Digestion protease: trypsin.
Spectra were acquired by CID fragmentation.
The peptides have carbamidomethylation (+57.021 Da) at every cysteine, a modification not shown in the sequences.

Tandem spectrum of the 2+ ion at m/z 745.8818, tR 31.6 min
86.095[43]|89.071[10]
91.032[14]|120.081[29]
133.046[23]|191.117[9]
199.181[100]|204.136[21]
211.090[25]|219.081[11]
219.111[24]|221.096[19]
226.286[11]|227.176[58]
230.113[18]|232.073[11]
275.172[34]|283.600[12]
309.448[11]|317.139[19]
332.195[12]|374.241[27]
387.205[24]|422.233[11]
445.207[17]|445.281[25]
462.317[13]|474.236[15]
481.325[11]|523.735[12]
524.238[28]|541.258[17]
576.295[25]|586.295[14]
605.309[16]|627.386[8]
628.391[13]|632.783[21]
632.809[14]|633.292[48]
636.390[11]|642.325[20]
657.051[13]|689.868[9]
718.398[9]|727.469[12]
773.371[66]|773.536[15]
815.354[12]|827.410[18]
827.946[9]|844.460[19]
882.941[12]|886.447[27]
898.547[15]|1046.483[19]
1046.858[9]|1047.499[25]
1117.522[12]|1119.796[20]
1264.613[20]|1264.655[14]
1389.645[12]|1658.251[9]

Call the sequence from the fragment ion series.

With m/z 745.8818 and charge 2+, the precursor has a neutral mass of 1489.749 Da.

y ions, from the C-terminus, starting at water plus a proton (19.018):
y2 204.136: +185.118 = a gap (could be G + K, in either order)
y3 275.172: +71.036 = A
y4 422.233: +147.061 = F
y6 642.325: +220.092 = a gap (could be G + Y, in either order)
y7 773.371: +131.046 = M
y8 886.447: +113.076 = L/I
y9 1046.483: +160.036 = C(+57.02)
y10 1117.522: +71.039 = A
Step from the final y ion to the whole peptide (MH+): 373.23 = a stretch that the mass alone does not identify

From a start of one proton (1.007), the b ions read from the N-terminal end:
b2 227.176: +226.169 = a mass that would fit L/I + L/I
b3 374.241: +147.065 = F
b4 445.281: +71.040 = A
b5 605.309: +160.028 = C(+57.02)
b6 718.398: +113.089 = L/I

What the steps support is <gap 226.169>FACLM<gap 220.092>FA<gap 185.118>; they leave the rest open. Leu and Ile weigh the same, so both are written L.

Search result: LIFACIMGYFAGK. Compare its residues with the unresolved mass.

Gap 226.169 -> LI (226.168)
Gap 220.092 -> GY (220.085)
Gap 185.118 -> GK (185.116)
Its calculated mass is 1489.746 Da, and the precursor gives 1489.749.

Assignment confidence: 0.99
Fragment ions: imm. L/I 86.095, imm. F 120.081, int(FA-CO) 191.117, a2 199.181, y2 204.136, int(FA) 219.111, b2 227.176, int(AC) 232.073, y3 275.172, int(IFA) 332.195, b3 374.241, y4 422.233, b4 445.281, y9^2 523.735, b5 605.309, y11^2 632.809, y6 642.325, b6 718.398, y7 773.371, y8 886.447, y9 1046.483, y10 1117.522